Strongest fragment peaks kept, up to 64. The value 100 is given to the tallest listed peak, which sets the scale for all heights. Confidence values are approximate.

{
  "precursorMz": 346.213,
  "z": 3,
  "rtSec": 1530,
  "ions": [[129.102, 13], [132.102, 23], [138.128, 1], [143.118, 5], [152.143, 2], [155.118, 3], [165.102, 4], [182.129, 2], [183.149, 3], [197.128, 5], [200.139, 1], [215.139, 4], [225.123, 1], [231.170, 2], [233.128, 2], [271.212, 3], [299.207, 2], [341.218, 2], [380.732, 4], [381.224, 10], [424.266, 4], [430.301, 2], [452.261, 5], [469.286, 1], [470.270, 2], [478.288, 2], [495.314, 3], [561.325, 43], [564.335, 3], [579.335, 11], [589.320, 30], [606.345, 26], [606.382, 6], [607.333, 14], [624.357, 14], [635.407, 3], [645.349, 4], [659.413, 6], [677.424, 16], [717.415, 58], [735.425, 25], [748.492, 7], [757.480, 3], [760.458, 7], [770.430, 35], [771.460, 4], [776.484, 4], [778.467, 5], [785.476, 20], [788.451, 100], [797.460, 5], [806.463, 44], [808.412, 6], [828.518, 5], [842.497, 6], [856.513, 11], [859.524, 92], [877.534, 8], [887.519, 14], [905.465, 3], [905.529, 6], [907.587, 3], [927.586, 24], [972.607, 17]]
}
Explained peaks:
132.102: y1 +L
231.170: y2 +V
430.301: y4 +KA
907.587: y8
470.270: b4
607.333: b5 +H
735.425: b6 +K
806.463: b7 +A
905.529: b8 +V
225.123: b2-H2O
381.224: b3-H2O
452.261: b4-H2O
589.320: b5-H2O
717.415: b6-H2O
788.451: b7-H2O
887.519: b8-H2O
215.139: a2
579.335: a5
778.467: a7
877.534: a8
200.139: int KA
299.207: int KAV
478.288: int LRAH
First choice: ELRAHKAVL
Confidence: secure, 99%
Modified residues: none
Monoisotopic mass: 1035.6189 Da
Matched intensity: 47%
Bonds covered: 6 of 8
Protein match: Zinc finger and BTB domain-containing protein 9 (ZBTB9, Q96C00)
Protein positions: 58-66
Neutral mass: 1035.617 Da
Residues the ladder does not order: L2-A4

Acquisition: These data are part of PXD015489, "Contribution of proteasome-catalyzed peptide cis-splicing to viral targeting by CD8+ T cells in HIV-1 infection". Sampled organism(s): Homo sapiens. The study asks whether proteasome-catalyzed peptide cis-splicing generates HLA class I-bound HIV-1 epitopes on infected cells. HLA-I peptides were immunoprecipitated from HIV-1-infected and uninfected human cell lines (C8166 T cells and CD4.221 single HLA allele transfectants) and sequenced de novo by LC-MS/MS to find spliced viral peptides. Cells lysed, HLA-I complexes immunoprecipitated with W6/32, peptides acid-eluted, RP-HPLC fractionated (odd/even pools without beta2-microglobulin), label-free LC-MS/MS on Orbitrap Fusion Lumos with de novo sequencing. Sample conditions: strain: C8166; material: T cell line cells; treatment: uninfected; extract: HLA class I-bound peptides (W6/32 immunoprecipitation). No digest: the peptides were measured without adding a protease. Spectra were acquired on Orbitrap Fusion Lumos.